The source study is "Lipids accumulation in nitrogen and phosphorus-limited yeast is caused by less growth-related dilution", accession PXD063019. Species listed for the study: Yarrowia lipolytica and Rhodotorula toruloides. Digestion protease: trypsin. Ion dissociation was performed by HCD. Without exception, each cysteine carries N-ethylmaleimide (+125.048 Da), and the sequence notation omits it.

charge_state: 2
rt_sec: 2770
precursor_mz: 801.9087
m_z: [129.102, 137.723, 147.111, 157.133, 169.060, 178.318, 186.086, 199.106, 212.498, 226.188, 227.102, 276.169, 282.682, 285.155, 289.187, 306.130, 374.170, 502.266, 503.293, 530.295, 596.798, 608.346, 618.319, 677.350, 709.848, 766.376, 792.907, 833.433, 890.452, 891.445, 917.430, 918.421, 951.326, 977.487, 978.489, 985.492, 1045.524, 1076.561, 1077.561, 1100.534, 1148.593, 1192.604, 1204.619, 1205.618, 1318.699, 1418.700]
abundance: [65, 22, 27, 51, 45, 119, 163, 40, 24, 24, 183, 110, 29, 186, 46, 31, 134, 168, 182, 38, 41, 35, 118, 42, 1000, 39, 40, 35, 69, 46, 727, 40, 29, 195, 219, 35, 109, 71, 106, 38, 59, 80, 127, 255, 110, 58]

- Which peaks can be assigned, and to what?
  503.29: y5 | 618.32: y6 +D | 917.43: y9 +PSD | 1045.52: y10 +K | 1192.60: y11 +F | 596.80: y11++ | 1418.70: y13 +PE | 709.85: y13++ | 766.38: y14++ +L | 985.49: b9 | 1100.53: b10 +D | 157.13: a2 | 792.91: precursor-H2O++ | 199.11: internal-PE-CO | 227.10: internal-PE | 276.17: internal-FK | 374.17: internal-PEF | 502.27: internal-PEFK

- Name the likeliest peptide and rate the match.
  {"ALPEFKPSDDAVASR": "99%"}

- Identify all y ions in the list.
  y5, y6, y9, y10, y11, y13 and y14.

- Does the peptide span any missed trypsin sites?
  Count: 0.

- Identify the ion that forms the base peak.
  You are looking at y13++ at m/z 709.848, which corresponds to the last 13 residues (PEFKPSDDAVASR), charge 2+.